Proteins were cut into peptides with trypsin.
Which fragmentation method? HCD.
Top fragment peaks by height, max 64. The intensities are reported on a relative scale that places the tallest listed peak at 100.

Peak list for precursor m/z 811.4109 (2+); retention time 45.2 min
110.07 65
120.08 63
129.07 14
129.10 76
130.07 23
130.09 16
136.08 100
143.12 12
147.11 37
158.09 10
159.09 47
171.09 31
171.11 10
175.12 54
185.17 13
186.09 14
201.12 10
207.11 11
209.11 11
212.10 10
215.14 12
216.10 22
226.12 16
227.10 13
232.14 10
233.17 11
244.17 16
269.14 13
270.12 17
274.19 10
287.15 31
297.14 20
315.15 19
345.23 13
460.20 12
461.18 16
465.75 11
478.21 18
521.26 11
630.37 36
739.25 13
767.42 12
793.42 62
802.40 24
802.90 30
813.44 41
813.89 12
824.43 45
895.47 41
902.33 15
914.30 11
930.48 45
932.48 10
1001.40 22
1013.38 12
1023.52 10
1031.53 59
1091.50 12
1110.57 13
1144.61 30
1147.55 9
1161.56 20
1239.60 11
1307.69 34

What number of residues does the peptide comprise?
13 residues.

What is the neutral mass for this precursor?
1620.807 Da, i.e. (m/z − 1.00728) × 2.

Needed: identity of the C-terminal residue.
Arginine, symbol R.

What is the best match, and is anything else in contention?
QWYLTHYGVEIGR, 99%

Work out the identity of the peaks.
175.12: y1, 232.14: y2, 345.23: y3, 630.37: y6, 793.42: y7, 930.48: y8, 465.75: y8 2+, 1031.53: y9, 1144.61: y10, 1307.69: y11, 315.15: b2, 478.21: b3, 158.09: y1-NH3, 297.14: b2-H2O, 460.20: b3-H2O, 461.18: b3-NH3, 287.15: a2, 802.40: prec-H2O 2+, 802.90: prec-NH3 2+, 143.12: int(IG-CO), 171.11: int(IG), 215.14: int(LT), 110.07: imm. H, 136.08: imm. Y, 159.09: imm. W

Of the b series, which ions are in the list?
b2 and b3.

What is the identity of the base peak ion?
The m/z 136.08 peak is imm. Y, meaning the immonium ion of tyrosine.

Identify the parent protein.
40S ribosomal protein S8 (CAMPLR22A2D_LOCUS2741, A0A9R1JGM9), residues 112 to 124 (not unique: other genes encoding it, 3).